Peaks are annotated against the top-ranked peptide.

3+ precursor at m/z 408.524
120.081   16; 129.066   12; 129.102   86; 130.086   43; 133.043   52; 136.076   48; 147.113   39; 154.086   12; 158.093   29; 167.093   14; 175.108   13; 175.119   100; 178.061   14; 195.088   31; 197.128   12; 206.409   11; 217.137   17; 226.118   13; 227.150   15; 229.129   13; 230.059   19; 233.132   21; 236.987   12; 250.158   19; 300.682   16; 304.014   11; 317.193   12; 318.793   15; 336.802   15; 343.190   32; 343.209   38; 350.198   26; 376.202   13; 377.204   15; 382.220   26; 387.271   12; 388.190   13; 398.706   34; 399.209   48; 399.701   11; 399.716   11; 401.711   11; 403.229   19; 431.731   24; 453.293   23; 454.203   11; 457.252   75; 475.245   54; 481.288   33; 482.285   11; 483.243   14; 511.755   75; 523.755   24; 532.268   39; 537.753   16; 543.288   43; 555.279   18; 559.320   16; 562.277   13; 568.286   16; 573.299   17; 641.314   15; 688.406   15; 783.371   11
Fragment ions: 175.119 is y_1, 317.193 is y_3, 543.288 is y_5, 350.198 is y_6 2+, 431.731 is y_7 2+, 475.245 is y_8 2+, 532.268 is y_9 2+, 158.093 is y_1-NH3, 229.129 is y_2-NH3, 523.755 is y_9-NH3 2+, 133.043 is a_1, 136.076 is immonium Y
Peptide call: C[+57.0215]NSYRPEAAR, probability 0.99
Modifications: carbamidomethylation on C1 | Chemical formula: C49H78N18O17S | Backbone bonds with an ion: 7 of 9 | Measured neutral mass: 1222.550 Da | Order not fixed by the main ion series: P6-E7

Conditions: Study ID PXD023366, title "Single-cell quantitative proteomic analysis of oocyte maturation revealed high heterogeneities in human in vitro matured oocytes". Species sampled: Homo sapiens. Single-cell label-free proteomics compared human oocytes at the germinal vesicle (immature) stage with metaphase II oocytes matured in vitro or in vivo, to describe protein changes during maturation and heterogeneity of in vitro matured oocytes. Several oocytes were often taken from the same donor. Sample details: material: oocyte (single cell); time: germinal vesicle stage; treatment: none (immature). The proteins underwent trypsin digestion. Spectra were acquired by HCD fragmentation; the instrument was Q Exactive HF.